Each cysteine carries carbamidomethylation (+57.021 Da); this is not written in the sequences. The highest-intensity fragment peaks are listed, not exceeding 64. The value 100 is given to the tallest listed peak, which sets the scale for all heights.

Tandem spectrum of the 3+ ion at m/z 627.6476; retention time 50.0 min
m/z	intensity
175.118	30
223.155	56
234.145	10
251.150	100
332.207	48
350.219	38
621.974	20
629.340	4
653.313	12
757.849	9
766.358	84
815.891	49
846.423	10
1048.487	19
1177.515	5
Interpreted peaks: 175.118 is y1, 846.423 is y6, 1048.487 is y8, 1177.515 is y9, 653.313 is y10²⁺, 766.358 is y12²⁺, 815.891 is y13²⁺, 251.150 is b2, 350.219 is b3, 757.849 is y12-NH3²⁺, 332.207 is b3-H2O, 223.155 is a2, 621.974 is p-NH3³⁺
Candidates, best first:
1) HLVPEKESDNENWKR	0.99
Modifications: none
Calculated mass: 1879.9177 Da
Error: +1.8 ppm
Bonds covered: 7 of 14
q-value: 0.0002
Protein match: ATP/GTP-binding protein of the AAA+ family (PP_1876, Q88LQ3)
Position in protein: 186-200
Measured neutral mass: 1879.921 Da
Stretches of unproven order: H1-L2, P4-E5, S8-D9, N10-K14

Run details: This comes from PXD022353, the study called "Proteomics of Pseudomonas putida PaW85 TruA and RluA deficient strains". The sample was prepared from Pseudomonas putida KT2440. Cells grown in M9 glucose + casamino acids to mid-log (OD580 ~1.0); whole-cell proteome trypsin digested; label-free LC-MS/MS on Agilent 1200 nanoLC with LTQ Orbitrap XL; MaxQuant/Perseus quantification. Sample details: strain: PaW85 (KT2440 isogenic); material: whole cells; genotype: wild type; medium: M9 glucose + casamino acids; time: mid-log phase. Proteins were subjected to digestion with trypsin. The instrument was LTQ Orbitrap XL.